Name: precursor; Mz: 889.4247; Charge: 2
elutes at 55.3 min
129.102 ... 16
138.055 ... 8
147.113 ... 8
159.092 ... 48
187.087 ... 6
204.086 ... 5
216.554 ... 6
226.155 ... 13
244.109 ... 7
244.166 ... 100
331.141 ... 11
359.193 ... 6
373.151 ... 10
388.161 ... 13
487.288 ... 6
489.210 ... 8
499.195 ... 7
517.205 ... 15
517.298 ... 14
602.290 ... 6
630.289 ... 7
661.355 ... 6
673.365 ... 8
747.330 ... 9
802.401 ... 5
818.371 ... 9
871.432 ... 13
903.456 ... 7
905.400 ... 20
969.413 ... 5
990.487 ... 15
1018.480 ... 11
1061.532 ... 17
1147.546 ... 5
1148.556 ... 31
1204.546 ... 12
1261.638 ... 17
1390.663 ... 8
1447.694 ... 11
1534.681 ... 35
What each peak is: 147.113 [y1 +K] | 244.166 [y2 +P] | 359.193 [y3 +D] | 487.288 [y4 +K] | 673.365 [y5 +W] | 802.401 [y6 +E] | 903.456 [y7 +T] | 990.487 [y8 +S] | 1061.532 [y9 +A] | 1148.556 [y10 +S] | 1261.638 [y11 +L] | 1447.694 [y13 +GE] | 331.141 [b3 +SGW] | 388.161 [b4 +G] | 517.205 [b5 +E] | 630.289 [b6 +L] | 1534.681 [b14] | 129.102 [y1-H2O] | 226.155 [y2-H2O] | 499.195 [b5-H2O] | 489.210 [a5] | 602.290 [a6] | 244.109 [int. GW] | 373.151 [int. WGE] | 159.092 [W immonium]
First choice: SGWGELSASTEWKDPK
Posterior probability: 0.99
Modifications: none | Chemical formula: C79H116N20O27 | Bonds covered: 13 of 15 | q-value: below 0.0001 | Protein: Trinucleotide repeat-containing gene 6B protein (Tnrc6b, Q8BKI2) | Residues: 715-730 | Taxon: Mus musculus | Order not shown by the fragments: S1-W3

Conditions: The material is from Mus musculus. Enzyme used for proteolysis: trypsin. Mass spectrometer Q Exactive HF-X, fragmentation HCD.